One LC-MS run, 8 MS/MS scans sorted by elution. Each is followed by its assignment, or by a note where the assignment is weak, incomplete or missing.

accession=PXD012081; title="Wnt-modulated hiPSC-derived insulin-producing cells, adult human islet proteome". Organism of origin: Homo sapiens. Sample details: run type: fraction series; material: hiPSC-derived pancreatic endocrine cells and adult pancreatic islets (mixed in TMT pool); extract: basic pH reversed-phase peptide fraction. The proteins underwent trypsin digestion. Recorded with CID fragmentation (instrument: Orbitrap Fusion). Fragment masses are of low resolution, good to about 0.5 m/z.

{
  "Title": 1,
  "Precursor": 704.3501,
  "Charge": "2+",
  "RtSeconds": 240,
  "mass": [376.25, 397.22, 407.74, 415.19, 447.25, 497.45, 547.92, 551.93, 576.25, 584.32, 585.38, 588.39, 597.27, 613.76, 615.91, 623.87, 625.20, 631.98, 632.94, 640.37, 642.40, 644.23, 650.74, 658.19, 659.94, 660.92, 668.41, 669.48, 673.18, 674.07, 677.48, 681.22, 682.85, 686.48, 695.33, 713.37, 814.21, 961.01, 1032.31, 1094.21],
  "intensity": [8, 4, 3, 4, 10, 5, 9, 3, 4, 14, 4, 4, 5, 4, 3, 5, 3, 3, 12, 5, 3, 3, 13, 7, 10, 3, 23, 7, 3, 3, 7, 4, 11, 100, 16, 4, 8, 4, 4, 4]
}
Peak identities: none made
Hits: unassigned

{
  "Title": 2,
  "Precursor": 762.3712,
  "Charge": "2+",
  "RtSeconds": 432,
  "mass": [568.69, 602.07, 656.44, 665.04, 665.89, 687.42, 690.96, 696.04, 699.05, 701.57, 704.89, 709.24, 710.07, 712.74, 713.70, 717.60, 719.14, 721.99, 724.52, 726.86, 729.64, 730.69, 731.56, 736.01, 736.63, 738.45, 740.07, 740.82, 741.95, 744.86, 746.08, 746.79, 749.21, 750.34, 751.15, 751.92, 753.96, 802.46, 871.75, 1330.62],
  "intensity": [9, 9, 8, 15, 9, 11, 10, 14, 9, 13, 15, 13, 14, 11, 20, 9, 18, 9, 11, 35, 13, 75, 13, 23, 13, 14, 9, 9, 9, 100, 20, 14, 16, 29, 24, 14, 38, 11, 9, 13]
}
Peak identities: none made
Hits: unassigned

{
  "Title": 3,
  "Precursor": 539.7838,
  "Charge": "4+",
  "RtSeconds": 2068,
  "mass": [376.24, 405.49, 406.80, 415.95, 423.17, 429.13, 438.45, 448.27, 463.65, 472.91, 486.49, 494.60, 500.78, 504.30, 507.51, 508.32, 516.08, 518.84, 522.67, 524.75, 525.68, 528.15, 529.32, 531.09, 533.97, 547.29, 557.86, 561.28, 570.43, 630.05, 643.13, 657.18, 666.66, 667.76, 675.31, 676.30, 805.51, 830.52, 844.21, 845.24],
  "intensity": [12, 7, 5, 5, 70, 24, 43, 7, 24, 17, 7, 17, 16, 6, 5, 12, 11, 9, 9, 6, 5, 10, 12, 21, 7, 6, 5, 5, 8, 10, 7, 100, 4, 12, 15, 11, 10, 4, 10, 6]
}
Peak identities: none made
Hits: no peptide assigned

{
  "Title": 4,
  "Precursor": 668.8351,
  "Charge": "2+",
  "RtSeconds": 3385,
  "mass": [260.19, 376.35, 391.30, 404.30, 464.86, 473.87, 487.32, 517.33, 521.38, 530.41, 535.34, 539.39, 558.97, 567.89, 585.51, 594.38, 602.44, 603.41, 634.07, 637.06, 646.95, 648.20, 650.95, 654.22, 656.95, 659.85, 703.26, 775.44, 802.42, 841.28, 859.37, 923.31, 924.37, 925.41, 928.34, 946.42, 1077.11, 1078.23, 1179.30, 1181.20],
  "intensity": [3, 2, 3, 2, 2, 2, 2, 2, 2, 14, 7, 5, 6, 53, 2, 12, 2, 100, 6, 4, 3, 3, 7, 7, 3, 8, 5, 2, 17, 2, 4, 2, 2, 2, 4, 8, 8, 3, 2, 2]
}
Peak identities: none made
Hits: none found

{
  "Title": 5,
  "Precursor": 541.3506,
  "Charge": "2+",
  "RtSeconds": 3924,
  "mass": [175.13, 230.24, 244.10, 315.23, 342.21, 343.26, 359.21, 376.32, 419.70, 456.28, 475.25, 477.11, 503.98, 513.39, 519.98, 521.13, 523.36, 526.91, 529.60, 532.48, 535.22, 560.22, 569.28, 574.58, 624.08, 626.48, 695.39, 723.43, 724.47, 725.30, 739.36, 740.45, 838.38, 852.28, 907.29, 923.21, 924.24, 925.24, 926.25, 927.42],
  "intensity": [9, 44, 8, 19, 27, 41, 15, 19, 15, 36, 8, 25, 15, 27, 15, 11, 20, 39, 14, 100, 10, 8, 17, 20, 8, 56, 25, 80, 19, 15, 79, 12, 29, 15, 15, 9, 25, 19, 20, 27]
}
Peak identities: 175.13 y1, 244.10 y2-H2O, 315.23 a1, 342.21 y3-NH3, 343.26 b1, 359.21 y3, 456.28 b2, 513.39 b3, 532.48 precursor-H2O++, 569.28 y5, 626.48 y6, 723.43 b5, 724.47 b5 isotope, 739.36 y7, 740.45 y7 isotope
Hits:
#1 (+229.16)-ILGPIPSR | moderate, 75%
#2 something unlisted | very low, 25%

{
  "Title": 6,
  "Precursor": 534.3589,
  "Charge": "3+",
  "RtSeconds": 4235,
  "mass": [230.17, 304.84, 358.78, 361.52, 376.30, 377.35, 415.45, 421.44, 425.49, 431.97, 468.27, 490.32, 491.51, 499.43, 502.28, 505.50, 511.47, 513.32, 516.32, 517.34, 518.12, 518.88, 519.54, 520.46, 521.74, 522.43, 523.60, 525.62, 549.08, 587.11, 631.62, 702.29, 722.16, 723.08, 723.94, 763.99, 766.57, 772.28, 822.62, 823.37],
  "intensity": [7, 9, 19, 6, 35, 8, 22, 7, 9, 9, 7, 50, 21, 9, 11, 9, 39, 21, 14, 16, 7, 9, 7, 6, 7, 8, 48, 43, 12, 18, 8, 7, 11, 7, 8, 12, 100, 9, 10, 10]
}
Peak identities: none made
Hits: none found

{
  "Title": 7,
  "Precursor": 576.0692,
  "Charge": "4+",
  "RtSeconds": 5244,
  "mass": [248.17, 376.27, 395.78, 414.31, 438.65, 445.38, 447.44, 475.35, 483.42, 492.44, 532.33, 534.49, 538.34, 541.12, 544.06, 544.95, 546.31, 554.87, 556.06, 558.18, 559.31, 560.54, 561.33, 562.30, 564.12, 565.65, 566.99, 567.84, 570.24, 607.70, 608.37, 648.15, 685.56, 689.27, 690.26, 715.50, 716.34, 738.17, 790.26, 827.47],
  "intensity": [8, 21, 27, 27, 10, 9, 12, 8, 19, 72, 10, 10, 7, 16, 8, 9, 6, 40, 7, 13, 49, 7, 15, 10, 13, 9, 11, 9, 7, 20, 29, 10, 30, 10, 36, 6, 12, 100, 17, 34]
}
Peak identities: none made
Hits: unassigned

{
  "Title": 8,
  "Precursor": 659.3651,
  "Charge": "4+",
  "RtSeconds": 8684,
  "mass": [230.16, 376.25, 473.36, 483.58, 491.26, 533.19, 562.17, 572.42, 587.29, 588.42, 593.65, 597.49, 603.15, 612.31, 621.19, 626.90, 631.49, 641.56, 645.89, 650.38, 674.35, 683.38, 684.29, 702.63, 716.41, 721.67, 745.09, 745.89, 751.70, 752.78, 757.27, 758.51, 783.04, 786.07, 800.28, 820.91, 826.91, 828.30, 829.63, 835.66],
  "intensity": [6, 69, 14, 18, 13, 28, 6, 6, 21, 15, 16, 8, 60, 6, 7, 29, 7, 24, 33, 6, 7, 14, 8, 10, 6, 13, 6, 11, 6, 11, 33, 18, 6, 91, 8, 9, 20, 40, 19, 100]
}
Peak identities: 587.29 y5, 597.49 y11++, 603.15 b14+++, 612.31 y16+++, 626.90 b15+++, 645.89 b16+++, 683.38 b17+++ or y6-NH3, 721.67 b11++, 745.89 y20+++, 757.27 y7, 786.07 b12++, 800.28 b6, 820.91 b21+++, 826.91 b13-NH3++ or b13-H2O++, 828.30 y8, 835.66 b13++
Hits:
#1 (+229.16)-AVLSAEQLRDEEVHAGLGELLR | high, 95%